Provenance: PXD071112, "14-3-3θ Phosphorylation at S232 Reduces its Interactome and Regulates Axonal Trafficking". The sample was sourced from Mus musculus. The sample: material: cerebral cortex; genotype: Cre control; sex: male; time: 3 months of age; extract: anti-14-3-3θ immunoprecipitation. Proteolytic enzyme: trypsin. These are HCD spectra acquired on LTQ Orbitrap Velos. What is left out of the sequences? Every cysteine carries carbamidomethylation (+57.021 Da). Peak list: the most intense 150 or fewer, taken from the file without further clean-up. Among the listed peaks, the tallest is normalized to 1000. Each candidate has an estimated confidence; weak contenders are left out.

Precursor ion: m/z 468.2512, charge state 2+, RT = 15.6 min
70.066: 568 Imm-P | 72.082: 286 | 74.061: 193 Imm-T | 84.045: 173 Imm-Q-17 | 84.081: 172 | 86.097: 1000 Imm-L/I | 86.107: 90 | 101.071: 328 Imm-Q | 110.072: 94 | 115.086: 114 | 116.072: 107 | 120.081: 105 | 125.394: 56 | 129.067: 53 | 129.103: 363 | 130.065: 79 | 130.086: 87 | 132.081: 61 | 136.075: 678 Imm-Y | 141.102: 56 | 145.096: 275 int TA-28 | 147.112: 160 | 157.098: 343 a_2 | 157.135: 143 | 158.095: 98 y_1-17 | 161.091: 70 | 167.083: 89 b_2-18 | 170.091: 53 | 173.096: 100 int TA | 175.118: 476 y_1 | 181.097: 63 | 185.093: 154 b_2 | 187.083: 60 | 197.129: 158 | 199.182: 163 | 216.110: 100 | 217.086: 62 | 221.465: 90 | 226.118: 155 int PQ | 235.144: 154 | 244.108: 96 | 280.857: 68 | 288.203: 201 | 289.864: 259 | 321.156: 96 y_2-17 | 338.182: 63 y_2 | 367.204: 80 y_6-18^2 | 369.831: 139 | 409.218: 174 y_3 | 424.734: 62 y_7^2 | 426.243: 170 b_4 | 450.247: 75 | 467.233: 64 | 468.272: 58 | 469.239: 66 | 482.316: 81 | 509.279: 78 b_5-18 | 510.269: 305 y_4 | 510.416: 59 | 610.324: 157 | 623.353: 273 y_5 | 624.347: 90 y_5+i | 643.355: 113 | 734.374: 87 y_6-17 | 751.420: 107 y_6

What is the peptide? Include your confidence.
SPQLTAYR
Probability: 99%